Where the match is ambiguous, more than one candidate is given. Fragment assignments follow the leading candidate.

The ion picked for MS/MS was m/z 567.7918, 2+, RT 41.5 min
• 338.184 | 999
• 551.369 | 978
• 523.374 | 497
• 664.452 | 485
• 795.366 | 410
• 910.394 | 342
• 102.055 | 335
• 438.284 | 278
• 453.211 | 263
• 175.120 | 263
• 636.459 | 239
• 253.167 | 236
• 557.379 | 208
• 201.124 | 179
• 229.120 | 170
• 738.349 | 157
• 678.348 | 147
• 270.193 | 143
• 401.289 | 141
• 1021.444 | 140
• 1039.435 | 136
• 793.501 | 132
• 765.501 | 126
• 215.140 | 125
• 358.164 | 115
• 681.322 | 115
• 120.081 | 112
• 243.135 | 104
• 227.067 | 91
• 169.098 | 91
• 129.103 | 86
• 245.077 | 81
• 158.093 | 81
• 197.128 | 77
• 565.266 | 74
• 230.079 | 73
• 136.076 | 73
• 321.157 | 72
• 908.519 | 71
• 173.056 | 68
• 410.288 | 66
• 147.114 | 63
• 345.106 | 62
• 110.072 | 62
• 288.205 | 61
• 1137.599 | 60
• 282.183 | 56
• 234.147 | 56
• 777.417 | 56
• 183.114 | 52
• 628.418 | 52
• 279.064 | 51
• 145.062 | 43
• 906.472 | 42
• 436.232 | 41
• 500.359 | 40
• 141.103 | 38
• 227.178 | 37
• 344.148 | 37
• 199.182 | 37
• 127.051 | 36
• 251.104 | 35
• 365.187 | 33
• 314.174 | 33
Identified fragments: y1 at 147.114 | y2 at 234.147 | y3 at 365.187 | y4 at 436.232 | y5 at 565.266 | y6 at 678.348 | y7 at 777.417 | y8 at 906.472 | b2 at 229.120 | b3 at 358.164 | y1-H2O at 129.103 | a2 at 201.124 | Imm-E at 102.055
Proposed peptides:
#1 LDEVIEAMSK: probable, 90%
Modifications: none; Molecular formula: C48H83N11O18S; Monoisotopic mass: 1133.5638 Da; Precursor mass error: +4.6 ppm; Bonds covered: 8 of 9; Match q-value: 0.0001; Residues the ladder does not order: L1-D2

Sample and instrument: Sampled organism(s): Saccharomyces cerevisiae. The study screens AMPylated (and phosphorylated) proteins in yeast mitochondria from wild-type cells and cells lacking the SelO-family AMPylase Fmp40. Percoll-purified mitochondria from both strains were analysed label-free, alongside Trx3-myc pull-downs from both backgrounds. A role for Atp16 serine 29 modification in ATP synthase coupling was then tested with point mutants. Sample details: material: mitochondria; genotype: fmp40 deletion; method: Orbitrap Exploris 480, DDA positive mode. Cleaved with trypsin. The technique used to fragment the peptides was HCD.